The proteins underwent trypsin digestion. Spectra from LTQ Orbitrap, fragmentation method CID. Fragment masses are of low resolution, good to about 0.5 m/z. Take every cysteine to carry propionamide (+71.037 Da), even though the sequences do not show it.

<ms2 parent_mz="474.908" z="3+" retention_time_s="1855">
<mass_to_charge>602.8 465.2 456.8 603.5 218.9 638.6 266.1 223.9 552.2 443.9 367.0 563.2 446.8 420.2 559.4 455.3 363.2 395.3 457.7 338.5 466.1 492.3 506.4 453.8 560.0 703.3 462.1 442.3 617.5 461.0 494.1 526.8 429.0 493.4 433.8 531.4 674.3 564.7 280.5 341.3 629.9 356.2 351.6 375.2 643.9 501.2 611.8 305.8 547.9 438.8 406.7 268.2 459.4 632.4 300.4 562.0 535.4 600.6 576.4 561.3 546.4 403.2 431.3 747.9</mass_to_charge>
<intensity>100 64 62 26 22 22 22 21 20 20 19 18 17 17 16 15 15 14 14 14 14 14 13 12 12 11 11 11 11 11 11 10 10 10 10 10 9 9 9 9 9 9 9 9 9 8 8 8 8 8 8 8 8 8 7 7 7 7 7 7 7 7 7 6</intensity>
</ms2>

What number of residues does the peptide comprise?
Residues: 13.

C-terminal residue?
K, lysine.

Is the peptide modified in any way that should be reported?
No, nothing to report.

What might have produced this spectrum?
FASLEKTDPEASK
Certainty: firm, 98%
Lower-ranked matches: none close

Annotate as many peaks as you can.
602.8: y11^2
638.6: y12^2 or b12^2
446.8: b8^2
559.4: y10^2
560.0: b10^2
531.4: y5

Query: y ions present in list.
y5, y10 and y11.

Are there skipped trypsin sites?
Uncut after K6; total 1.

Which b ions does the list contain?
b8 and b10.